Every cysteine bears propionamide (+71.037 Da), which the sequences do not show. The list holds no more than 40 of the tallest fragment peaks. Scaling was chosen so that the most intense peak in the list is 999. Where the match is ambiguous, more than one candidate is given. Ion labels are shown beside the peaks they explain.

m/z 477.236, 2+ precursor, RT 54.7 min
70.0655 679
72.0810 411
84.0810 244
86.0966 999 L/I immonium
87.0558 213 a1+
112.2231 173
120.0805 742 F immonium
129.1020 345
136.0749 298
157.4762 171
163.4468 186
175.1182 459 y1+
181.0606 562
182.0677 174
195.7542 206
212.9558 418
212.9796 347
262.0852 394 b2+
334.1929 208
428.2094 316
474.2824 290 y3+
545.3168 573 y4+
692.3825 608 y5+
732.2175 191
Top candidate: NM[Oxidation]FALWR
Confidence: confident, 98%
Mods: oxidation on M2
Monoisotopic mass: 952.4589 Da
Explained intensity: 46%
Bonds covered: 4 of 6
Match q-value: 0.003
Organism: Bos taurus
Observed mass: 952.457 Da

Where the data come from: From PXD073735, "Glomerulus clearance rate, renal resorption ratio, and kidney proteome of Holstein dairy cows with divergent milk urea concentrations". In terms of species, the sample is from Bos taurus. Conditions of this sample: strain: German Holstein; material: kidney cortex and medulla; medium: total mixed ration, 15% crude protein. Proteolysis was carried out with trypsin. The mass spectrometer was Q Exactive HF.